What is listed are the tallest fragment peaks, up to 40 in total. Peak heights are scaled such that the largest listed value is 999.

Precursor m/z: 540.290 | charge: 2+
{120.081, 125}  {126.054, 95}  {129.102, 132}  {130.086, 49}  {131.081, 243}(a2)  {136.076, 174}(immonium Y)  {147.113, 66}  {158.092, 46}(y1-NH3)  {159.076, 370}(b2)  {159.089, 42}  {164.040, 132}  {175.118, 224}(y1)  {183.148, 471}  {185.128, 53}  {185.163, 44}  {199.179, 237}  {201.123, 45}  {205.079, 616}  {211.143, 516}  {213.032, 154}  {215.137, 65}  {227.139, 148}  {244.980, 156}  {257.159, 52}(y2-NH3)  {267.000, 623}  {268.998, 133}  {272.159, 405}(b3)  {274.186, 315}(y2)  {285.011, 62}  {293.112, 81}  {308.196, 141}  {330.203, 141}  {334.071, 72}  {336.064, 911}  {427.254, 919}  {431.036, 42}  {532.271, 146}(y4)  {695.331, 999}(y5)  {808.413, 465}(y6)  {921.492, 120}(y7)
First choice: SALIYEEVR [99%]
Mods: none | Calculated monoisotopic mass: 1078.5659 Da | Intensity explained: 36% | Bond coverage: 6 of 8 | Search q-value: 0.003 | Protein: Histone H4 (DASC09_001560, A0AAV5QDU9) | Location: 48-56 | Cleavage: one end was not made by the enzyme | Residues the ladder does not order: S1-A2

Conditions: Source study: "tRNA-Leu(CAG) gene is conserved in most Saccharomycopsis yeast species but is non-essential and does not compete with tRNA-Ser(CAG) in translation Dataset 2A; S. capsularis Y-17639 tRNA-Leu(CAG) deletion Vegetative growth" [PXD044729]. Origin (species): Saccharomycopsis capsularis. The study asks whether the conserved tRNA-Leu(CAG) gene in Saccharomycopsis yeasts, which translate CUG as serine, contributes to leucine translation at CUG codons. This dataset covers proteomics of an S. capsularis strain with the single tRNA-Leu(CAG) gene deleted, grown vegetatively, to check the amino acid identity at CUG sites. Recorded for this sample: strain: NRRL Y-17639; genotype: tRNA-Leu(CAG) deletion; material: cells; medium: YPD agar; time: 3 days vegetative growth. Protease: trypsin. Analysis was carried out on Q Exactive. Charge deconvolution was applied to those fragments whose charge was readable.